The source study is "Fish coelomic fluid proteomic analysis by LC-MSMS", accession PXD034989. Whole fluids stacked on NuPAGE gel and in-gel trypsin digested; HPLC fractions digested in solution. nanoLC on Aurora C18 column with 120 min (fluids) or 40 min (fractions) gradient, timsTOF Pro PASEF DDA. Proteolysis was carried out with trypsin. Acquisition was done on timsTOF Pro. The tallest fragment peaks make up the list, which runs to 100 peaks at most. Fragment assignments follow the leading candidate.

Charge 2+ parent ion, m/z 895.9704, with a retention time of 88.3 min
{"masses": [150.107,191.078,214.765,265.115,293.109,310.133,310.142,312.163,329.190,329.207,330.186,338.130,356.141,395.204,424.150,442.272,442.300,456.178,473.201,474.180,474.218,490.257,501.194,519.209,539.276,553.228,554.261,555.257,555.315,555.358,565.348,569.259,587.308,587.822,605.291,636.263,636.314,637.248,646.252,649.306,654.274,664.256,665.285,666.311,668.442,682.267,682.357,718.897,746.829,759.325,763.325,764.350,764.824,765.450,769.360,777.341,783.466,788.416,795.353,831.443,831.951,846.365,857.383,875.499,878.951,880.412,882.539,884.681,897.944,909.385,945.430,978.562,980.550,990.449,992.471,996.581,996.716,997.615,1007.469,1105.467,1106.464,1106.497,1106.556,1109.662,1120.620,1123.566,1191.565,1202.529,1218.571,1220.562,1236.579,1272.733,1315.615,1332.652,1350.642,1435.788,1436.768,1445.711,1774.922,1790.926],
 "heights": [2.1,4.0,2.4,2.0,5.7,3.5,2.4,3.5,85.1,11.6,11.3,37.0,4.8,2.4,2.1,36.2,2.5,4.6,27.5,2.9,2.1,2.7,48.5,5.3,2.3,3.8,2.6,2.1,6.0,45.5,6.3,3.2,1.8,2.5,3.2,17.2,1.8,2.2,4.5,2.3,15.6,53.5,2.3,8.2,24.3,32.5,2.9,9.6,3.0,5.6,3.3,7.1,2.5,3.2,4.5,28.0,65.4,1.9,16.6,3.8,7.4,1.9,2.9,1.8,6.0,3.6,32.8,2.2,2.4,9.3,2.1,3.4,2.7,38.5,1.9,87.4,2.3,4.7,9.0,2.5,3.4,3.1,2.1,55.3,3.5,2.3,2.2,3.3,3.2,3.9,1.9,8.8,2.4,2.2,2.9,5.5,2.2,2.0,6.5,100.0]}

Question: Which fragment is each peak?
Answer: {"329.190": "y3", "442.272": "y4", "555.358": "y5", "668.442": "y6", "783.466": "y7", "882.539": "y8", "996.581": "y9", "1109.662": "y10", "1272.733": "y11", "1435.788": "y12", "831.443": "y14 2+", "356.141": "b3", "519.209": "b4", "682.267": "b5", "795.353": "b6", "909.385": "b7", "1236.579": "b10", "312.163": "y3-NH3", "765.450": "y7-H2O", "978.562": "y9-H2O", "338.130": "b3-H2O", "501.194": "b4-H2O", "664.256": "b5-H2O", "777.341": "b6-H2O", "990.449": "b8-H2O", "1105.467": "b9-H2O", "1106.464": "b9-NH3", "1218.571": "b10-H2O", "1445.711": "b12-NH3", "654.274": "a5", "1790.926": "p", "553.228": "int. PEYY", "554.261": "int. YYLN", "569.259": "int. EYYL", "666.311": "int. PEYYL", "831.951": "y14 2+ iso1"}

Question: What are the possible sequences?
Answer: EPEYYLNVDILLPGR
Confidence: very high
Alternatives: nothing close

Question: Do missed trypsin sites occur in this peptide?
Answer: Zero missed sites.

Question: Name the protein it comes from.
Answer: NTR domain-containing protein (LOC116065087, A0A8D0A7E9, Sander lucioperca), residues 1206 to 1220; number of other genes with the same peptide: 1.

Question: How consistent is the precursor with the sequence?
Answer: Using the theoretical m/z of 895.9698, one obtains an error of +0.7 ppm.

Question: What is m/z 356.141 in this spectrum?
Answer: m/z 356.141, ion b3, the first 3 residues (EPE), charge 1+.